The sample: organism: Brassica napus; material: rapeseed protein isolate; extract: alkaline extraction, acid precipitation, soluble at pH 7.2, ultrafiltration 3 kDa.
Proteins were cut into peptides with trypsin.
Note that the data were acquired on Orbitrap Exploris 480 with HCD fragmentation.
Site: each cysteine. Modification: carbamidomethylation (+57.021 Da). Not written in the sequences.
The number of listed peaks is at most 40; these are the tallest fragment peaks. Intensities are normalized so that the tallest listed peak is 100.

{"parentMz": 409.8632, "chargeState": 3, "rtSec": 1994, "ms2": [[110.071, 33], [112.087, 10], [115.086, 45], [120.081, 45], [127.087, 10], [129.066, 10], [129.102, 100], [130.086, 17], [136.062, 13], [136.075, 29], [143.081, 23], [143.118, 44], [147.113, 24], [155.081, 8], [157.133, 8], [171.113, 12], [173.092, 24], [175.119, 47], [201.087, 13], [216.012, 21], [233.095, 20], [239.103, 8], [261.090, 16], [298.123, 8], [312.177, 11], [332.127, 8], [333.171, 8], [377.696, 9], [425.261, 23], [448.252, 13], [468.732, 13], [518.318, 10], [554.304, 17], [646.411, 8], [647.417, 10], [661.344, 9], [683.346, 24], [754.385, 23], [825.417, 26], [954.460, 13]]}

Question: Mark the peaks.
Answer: 175.119 (y1 +R), 312.177 (y2 +H), 425.261 (y3 +L), 554.304 (y4 +E), 683.346 (y5 +E), 754.385 (y6 +A), 377.696 (y6++), 825.417 (y7 +A), 954.460 (y8 +E), 143.081 (b2 +AA), 333.171 (y5-H2O++), 468.732 (y8-H2O++), 115.086 (a2), 332.127 (internal AME), 110.071 (imm. H), 112.087 (imm. R-NH3)

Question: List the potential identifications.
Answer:
* AAMEAAEELHR | very strong, 99%

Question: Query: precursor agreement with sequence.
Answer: We calculate m/z 409.8644, so the error is -2.9 ppm.